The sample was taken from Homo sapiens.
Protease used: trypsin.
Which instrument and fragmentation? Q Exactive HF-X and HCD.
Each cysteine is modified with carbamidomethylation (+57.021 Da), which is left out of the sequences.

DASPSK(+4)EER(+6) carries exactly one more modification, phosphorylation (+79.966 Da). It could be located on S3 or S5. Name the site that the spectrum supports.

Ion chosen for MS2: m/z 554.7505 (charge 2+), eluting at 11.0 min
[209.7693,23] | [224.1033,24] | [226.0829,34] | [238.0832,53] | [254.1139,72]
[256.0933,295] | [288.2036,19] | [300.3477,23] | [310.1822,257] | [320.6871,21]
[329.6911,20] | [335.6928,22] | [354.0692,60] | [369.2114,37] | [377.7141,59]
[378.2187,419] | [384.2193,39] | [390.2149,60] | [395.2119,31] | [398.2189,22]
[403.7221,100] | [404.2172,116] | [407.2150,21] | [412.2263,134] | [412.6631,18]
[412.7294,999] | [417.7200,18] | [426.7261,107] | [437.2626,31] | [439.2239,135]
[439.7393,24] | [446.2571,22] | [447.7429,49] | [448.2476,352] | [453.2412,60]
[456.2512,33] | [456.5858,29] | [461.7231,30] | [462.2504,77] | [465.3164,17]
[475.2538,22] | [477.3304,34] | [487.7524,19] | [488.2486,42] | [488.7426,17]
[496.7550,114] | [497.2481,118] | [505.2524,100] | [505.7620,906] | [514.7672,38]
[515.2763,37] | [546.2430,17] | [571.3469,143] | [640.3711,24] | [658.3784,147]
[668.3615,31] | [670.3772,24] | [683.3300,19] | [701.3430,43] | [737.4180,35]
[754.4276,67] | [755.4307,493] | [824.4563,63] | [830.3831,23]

It sits on S3: DAS(ph)PSK(+4)EER(+6). ion(s): y6²⁺ at 378.2187, y5 at 658.3784 and y6 at 755.4307 | fits: S3 | does not fit: S5.

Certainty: very high
Peaks accounted for: 256.0933 b3-H3PO4; 310.1822 y2; 320.6871 y5-H2O²⁺; 329.6911 y5²⁺; 354.0692 b3; 369.2114 y6-H2O²⁺; 378.2187 y6²⁺; 412.7294 y7-H3PO4²⁺; 439.2239 y3; 446.2571 int(PSK(+4)E); 448.2476 y8-H3PO4²⁺; 461.7231 y7²⁺; 505.7620 precursor-H3PO4²⁺; 546.2430 precursor-NH3²⁺; 571.3469 y4; 640.3711 y5-H2O; 658.3784 y5; 701.3430 b7-H3PO4; 737.4180 y6-H2O; 755.4307 y6; 824.4563 y7-H3PO4; 830.3831 b8-H3PO4